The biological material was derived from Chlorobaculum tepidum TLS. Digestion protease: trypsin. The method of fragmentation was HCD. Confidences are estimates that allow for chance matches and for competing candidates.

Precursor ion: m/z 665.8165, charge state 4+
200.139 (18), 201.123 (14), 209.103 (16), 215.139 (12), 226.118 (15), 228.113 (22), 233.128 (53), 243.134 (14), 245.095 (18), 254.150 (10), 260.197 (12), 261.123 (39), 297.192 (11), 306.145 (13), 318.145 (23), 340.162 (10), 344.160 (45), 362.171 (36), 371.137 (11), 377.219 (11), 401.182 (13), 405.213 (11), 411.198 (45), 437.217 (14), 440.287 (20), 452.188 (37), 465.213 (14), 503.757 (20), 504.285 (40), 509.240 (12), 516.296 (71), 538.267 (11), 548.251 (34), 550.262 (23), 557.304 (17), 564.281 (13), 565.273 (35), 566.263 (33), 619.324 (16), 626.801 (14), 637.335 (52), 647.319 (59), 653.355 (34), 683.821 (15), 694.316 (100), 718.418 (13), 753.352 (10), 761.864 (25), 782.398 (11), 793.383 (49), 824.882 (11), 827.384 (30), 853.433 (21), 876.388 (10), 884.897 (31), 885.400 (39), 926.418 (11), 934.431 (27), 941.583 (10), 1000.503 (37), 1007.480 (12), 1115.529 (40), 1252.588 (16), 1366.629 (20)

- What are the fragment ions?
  [(516.30, "y_4"), (653.36, "y_5"), (782.40, "y_6"), (853.43, "y_7"), (1000.50, "y_8"), (1115.53, "y_9"), (1252.59, "y_10"), (626.80, "y_10^2"), (1366.63, "y_11"), (683.82, "y_11^2"), (761.86, "y_13^2"), (827.38, "y_14^2"), (884.90, "y_15^2"), (934.43, "y_16^2"), (209.10, "b_2"), (452.19, "b_5"), (565.27, "b_6"), (694.32, "b_7"), (793.38, "b_8"), (1007.48, "b_10"), (753.35, "y_13-NH3^2"), (876.39, "y_15-NH3^2"), (215.14, "int(LE-CO)"), (243.13, "int(LE)"), (885.40, "y_15^2+i")]

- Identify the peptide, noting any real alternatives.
    HAGADLEVVDMGVNHDFAEHPMLR [99%]

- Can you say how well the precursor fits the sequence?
  By calculation the m/z is 665.8141, which means an error of +3.7 ppm.